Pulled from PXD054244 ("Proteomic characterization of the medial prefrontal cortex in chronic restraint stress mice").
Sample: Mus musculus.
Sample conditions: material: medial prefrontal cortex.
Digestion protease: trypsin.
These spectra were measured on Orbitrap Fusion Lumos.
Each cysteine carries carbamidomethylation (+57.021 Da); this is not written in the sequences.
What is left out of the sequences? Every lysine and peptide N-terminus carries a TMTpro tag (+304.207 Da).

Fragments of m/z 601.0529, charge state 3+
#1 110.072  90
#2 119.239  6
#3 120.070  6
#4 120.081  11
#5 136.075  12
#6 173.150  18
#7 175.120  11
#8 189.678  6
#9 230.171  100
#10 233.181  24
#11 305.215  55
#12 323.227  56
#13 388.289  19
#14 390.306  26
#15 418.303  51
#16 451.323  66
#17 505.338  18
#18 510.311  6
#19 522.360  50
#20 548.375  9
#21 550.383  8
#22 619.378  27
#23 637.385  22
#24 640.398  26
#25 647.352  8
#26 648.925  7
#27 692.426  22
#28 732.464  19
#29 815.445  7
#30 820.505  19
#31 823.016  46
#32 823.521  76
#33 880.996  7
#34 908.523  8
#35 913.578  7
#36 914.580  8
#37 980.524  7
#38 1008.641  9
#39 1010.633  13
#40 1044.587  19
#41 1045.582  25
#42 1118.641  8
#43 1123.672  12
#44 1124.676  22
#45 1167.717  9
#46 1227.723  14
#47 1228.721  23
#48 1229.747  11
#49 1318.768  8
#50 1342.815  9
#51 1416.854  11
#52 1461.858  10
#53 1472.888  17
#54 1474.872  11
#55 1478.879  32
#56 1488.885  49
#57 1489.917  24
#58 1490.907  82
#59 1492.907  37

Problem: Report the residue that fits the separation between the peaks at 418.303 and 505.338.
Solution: A gap of 87.035 fits serine (S), residue mass 87.032.

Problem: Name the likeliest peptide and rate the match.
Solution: ISNLKDAK
How sure: 0.99

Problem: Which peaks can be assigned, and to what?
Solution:
305.215	tag ion
390.306	a1
418.303	b1
451.323	y1
505.338	b2
522.360	y2
619.378	b3
637.385	y3
640.398	b6^2+
648.925	y6^2+
692.426	y7^2+
732.464	b4